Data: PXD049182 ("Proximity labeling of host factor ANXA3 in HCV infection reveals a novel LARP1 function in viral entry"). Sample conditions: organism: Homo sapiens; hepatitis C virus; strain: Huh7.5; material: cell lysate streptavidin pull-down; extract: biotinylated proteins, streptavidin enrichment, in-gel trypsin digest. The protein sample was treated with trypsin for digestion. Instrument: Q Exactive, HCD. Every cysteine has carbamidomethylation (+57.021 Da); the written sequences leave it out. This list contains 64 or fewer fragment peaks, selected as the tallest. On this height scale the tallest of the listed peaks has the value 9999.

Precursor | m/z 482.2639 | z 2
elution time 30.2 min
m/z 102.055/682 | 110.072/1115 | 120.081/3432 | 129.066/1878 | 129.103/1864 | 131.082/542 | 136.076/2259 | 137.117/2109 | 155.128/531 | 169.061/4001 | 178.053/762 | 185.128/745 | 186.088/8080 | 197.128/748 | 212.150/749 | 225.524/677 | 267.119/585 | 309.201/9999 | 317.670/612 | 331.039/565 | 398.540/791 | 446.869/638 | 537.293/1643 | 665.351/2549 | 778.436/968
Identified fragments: y1 155.128; y2 212.150; y3 309.201; y5 537.293; y7 665.351; y8 778.436; b2 186.088; y1-H2O 137.117; b2-NH3 169.061; internal GA 129.066
Proposed peptide: GQIGAPMPGK[Label:13C(6)15N(2)] [99%]
Chemical formula: C35[13C]6H70N10[15N]2O12S | Monoisotopic mass: 962.5099 Da | Error: +3.5 ppm | Explained intensity: 67% | Bond coverage: 6 of 9 | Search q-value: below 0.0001